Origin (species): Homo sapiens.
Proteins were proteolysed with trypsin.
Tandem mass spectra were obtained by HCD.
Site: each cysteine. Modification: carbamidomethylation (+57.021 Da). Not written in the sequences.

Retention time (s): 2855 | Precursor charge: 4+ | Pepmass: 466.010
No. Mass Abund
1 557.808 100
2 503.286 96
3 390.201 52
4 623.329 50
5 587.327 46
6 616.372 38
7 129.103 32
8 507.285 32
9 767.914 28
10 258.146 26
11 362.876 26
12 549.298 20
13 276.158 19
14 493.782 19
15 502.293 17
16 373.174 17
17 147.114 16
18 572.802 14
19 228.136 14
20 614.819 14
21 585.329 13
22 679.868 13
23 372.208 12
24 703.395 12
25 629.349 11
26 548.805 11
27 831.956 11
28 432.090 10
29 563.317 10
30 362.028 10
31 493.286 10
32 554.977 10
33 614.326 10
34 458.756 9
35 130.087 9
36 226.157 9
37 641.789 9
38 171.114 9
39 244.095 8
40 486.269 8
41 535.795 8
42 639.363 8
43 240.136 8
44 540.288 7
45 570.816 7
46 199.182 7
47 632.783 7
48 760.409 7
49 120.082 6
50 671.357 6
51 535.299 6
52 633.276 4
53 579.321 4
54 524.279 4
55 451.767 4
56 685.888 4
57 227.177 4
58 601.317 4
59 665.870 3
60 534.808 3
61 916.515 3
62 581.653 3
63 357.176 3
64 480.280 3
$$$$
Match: TPKEQFRVQMLLNEK
Assignment confidence: 0.99
Mods: none
Matched intensity: 73%
Backbone bonds with an ion: 12 of 14
Protein: Multiple inositol polyphosphate phosphatase 1 (MINPP1, Q9UNW1)
Residues whose order the peaks leave open: F6-V8
Peak assignments: 147.114 (y1), 276.158 (y2), 390.201 (y3), 503.286 (y4), 616.372 (y5), 639.363 (y10^2), 703.395 (y11^2), 767.914 (y12^2), 831.956 (y13^2), 554.977 (y13^3), 587.327 (y14^3), 493.782 (b8^2), 557.808 (b9^2), 372.208 (b9^3), 623.329 (b10^2), 679.868 (b11^2), 129.103 (y1-H2O), 130.087 (y1-NH3), 258.146 (y2-H2O), 373.174 (y3-NH3), 548.805 (b9-H2O^2), 549.298 (b9-NH3^2), 614.326 (b10-H2O^2), 614.819 (b10-NH3^2), 671.357 (b11-NH3^2), 171.114 (a2), 199.182 (LL-CO internal), 226.157 (PK internal), 227.177 (LL internal), 228.136 (VQ internal), 244.095 (NE internal), 120.082 (immonium F)